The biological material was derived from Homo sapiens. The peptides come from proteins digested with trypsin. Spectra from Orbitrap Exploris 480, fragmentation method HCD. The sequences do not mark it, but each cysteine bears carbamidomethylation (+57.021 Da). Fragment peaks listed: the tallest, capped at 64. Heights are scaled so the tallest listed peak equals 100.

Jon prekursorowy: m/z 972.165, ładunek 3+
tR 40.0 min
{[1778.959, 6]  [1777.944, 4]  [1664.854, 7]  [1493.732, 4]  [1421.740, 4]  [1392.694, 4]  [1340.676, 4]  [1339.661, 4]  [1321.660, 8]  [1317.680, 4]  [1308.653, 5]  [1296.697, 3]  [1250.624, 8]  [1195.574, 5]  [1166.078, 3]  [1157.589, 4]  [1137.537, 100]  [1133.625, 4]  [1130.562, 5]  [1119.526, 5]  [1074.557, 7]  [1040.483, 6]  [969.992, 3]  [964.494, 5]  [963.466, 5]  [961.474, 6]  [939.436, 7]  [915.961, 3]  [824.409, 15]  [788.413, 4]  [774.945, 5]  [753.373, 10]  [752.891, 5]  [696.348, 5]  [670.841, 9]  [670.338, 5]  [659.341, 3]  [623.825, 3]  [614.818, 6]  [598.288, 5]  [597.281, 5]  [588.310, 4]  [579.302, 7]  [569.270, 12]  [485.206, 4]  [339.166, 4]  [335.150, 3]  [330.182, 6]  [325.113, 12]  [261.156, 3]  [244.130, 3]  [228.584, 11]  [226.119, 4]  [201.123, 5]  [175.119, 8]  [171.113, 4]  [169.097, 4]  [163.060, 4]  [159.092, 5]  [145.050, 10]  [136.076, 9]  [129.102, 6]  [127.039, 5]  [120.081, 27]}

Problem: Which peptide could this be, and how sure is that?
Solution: LSFPADGAEHGLLLTAALPTDAGVYVCR
ID confidence: firm

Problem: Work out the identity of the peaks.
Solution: 120.081: imm(F), 136.076: imm(Y), 169.097: int PA, 171.113: int GL, 175.119: y1, 201.123: b2, 226.119: int TAA-H2O, 244.130: int TAA, 330.182: b3-H2O, 335.150: y2, 569.270: y10^2+, 597.281: y4, 598.288: b12^2+, 696.348: y5, 752.891: b15-H2O^2+, 753.373: y6, 788.413: b16-H2O^2+, 824.409: y7, 939.436: y8, 1040.483: y9, 1119.526: y10-H2O, 1137.537: y10, 1195.574: b12, 1250.624: y11, 1308.653: b13, 1321.660: y12, 1392.694: y13, 1421.740: b14, 1493.732: y14, 1664.854: b17, 1777.944: b18, 1778.959: b18 M+1

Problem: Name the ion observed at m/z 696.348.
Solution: The ion y5 accounts for m/z 696.348: the last 5 residues (VYVCR), charge 1+.

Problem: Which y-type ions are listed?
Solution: y1, y2, y4, y5, y6, y7, y8, y9, y10, y11, y12, y13 and y14.

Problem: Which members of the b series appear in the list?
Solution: b2, b12, b13, b14, b17 and b18.